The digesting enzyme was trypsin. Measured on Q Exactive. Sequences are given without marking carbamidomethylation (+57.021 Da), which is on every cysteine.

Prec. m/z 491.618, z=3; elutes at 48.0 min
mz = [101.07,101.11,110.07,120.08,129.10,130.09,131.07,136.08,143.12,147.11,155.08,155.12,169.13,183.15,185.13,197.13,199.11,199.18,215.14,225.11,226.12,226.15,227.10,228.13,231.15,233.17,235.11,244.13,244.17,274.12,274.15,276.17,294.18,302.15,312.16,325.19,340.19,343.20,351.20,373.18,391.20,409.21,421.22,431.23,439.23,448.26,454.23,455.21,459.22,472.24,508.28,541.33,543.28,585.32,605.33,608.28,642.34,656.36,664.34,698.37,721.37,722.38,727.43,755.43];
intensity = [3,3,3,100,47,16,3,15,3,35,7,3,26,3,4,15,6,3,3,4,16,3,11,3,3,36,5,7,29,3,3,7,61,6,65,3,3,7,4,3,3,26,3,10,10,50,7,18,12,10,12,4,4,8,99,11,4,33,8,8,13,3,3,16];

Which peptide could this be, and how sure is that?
{"VDKEIAVIPVDFK": 0.99}

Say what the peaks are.
101.11 [Imm-K], 120.08 [Imm-F], 129.10 [y1-H2O], 130.09 [y1-NH3], 147.11 [y1], 169.13 [int. PV-CO], 185.13 [int. IA], 197.13 [int. PV], 244.13 [int. DK], 276.17 [y2-H2O], 294.18 [y2], 312.16 [int. PVD], 325.19 [b3-H2O], 343.20 [b3], 391.20 [y3-H2O], 409.21 [y3], 454.23 [b4-H2O], 455.21 [b4-NH3], 459.22 [int. PVDF], 472.24 [b4], 508.28 [y4], 585.32 [b5], 605.33 [y5], 656.36 [b6], 727.43 [a7], 755.43 [b7]
Probably mixed in: FIICPGFK, 2+, precursor 491.27. Ions: 351.20 [y3], 448.26 [y4], 608.28 [y5], 721.37 [y6]